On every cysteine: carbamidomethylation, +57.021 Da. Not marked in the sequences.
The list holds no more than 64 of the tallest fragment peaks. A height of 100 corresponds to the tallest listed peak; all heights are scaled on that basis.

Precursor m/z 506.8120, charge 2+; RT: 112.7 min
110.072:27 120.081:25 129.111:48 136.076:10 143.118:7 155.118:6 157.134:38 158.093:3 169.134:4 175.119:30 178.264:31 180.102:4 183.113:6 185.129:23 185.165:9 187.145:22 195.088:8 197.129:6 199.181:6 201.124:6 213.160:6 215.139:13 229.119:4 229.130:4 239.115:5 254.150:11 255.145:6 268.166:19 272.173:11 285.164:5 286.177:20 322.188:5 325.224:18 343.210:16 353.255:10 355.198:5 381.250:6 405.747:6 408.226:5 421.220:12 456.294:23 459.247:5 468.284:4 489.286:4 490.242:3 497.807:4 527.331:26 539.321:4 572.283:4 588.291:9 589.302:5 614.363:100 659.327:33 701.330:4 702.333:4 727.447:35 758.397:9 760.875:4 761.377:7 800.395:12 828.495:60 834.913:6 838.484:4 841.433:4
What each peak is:
175.119  y1+
272.173  y2+
343.210  y3+
456.294  y4+
527.331  y5+
614.363  y6+
727.447  y7+
828.495  y8+
185.129  b2+
286.177  b3+
158.093  y1-NH3+
255.145  y2-NH3+
405.747  y8-H2O++
268.166  b3-H2O+
381.250  b4-H2O+
468.284  b5-H2O+
539.321  b6-H2O+
157.134  a2+
497.807  precursor-H2O++
183.113  LS-H2O internal
187.145  LT-CO internal
197.129  LT-H2O internal
201.124  LS internal
215.139  LT internal
Candidate: ALTLSALAPR 99%
Modifications: none; Formula: C45H81N13O13; Calculated mass: 1011.6077 Da; Precursor error: +1.7 ppm; Intensity explained: 56%; Taxon: Rhizobium etli; Order not shown by the fragments: A1-L2

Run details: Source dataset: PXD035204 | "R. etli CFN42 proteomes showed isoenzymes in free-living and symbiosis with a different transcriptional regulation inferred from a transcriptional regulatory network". The sample derives from Rhizobium etli CFN 42. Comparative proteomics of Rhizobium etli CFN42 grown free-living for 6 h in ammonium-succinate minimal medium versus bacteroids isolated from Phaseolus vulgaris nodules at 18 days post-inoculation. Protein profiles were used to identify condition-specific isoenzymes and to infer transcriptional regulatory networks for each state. Conditions of this sample: strain: CFN42; material: free-living cells; setting: free-living culture; time: 6 h growth; medium: minimal medium with ammonium chloride and succinate. Digestion: trypsin. The instrument in this experiment was LTQ; ions were fragmented by HCD.